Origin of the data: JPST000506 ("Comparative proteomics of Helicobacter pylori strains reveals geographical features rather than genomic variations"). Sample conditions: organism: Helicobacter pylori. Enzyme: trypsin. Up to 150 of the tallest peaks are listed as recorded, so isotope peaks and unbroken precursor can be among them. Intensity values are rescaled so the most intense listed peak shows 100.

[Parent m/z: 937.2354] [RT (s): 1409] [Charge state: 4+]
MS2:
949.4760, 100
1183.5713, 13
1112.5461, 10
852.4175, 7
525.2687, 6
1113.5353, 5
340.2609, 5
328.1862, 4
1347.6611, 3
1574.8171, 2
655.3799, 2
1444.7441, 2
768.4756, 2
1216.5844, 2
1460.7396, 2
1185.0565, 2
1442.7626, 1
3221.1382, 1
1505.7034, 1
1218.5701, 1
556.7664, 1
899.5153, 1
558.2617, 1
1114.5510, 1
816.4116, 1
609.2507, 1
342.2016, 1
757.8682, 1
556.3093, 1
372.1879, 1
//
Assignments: 525.27 y5 | 852.42 y9 | 949.48 y10 +P | 1112.55 y11 +Y | 556.77 y11(2+) | 340.26 b3 +LIL | 655.38 b6 +PSM | 768.48 b7 +I | 1347.66 y27-H2O(2+) | 372.19 int. NLGS | 558.26 int. PSMIE
ID: LILPSMIEHNQGTIINLGSIAGTYPYPGGNVYGASK (prob. 55%)